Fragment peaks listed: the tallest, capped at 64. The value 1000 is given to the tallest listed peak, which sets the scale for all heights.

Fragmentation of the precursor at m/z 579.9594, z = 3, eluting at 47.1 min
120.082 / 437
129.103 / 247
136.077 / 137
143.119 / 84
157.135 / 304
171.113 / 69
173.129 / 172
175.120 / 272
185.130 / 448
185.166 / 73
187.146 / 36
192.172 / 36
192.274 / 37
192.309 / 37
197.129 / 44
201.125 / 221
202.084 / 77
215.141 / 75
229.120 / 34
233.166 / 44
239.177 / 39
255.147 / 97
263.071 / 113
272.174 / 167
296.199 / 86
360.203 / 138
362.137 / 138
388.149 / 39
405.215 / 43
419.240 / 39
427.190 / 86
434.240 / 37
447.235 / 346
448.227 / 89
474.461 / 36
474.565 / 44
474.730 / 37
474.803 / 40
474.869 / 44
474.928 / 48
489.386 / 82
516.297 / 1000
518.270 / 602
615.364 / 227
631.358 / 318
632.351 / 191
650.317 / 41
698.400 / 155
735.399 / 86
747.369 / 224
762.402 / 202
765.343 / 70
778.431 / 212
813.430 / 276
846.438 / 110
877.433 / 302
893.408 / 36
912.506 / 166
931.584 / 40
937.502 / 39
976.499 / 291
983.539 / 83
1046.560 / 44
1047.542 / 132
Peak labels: y5 = 518.270; imm(F) = 120.082; y4 = 447.235; y6 = 631.358; y1 = 175.120; y7 = 778.431; y3 = 360.203; b2 = 202.084; b4 = 388.149
Putative peptide: NSGELEATSAFLASGQR (prob. 0.99)
PTMs: none
Calculated monoisotopic mass: 1736.8329 Da
Precursor mass error: +13.5 ppm
Cleavages seen: 8 of 16
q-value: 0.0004
Taxon: Homo sapiens
Precursor neutral mass: 1736.856 Da
Order taken from the database: N1-S2, G3-E4, L5-A10, G15-Q16

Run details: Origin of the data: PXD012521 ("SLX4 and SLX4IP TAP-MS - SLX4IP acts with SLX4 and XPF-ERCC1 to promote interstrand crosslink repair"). Organism(s): Homo sapiens. The sample: strain: HEK293T; material: cells; treatment: untreated; extract: tandem affinity purification (streptavidin and S-protein beads). Proteolytic enzyme: trypsin. Instrument: Q Exactive (fragmentation by HCD).